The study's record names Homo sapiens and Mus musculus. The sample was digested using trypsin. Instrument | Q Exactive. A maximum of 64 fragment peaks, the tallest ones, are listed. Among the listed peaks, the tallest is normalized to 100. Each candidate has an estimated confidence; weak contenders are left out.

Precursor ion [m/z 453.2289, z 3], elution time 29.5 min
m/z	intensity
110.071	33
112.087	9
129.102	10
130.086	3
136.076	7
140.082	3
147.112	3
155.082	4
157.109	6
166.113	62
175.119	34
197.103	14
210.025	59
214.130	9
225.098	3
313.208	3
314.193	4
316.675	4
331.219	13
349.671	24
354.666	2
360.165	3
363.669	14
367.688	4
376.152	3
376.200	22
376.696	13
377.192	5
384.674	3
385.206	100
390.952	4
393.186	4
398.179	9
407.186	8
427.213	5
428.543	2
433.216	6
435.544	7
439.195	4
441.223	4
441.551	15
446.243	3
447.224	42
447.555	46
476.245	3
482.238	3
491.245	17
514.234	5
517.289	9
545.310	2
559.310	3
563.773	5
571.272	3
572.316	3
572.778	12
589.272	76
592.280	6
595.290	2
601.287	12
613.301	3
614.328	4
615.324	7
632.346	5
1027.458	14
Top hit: GRYPDHSVDRR (confidence 98%)
Theoretical neutral mass: 1356.6647 Da; Share of listed intensity explained: 76%; Bonds covered: 8 of 10; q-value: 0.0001; Protein match: Scaffold attachment factor B1 (SAFB, Q15424)
Fragment matches:
H immonium 110.071
R-17 immonium 112.087
Y immonium 136.076
y1-18 157.109
y2^2 166.113
y1 175.119
b2-17 197.103
b2 214.130
internal HS 225.098
y2-18 313.208
y2-17 314.193
y5^2 316.675
y2 331.219
b6-18^2 354.666
b3-17 360.165
b6^2 363.669
internal YPD 376.152
y6-18^2 376.200
y6-17^2 376.696
b3 377.192
y6^2 385.206
b7-18^2 398.179
b7^2 407.186
internal DHSV 439.195
y3 446.243
precursor-18^3 447.224
precursor-17^3 447.555
y8-18^2 482.238
y8^2 491.245
b9^2 514.234
y4 545.310
y9-18^2 563.773
y9^2 572.778
b5 589.272
b10^2 592.280
y5-17 615.324
y5 632.346
b9 1027.458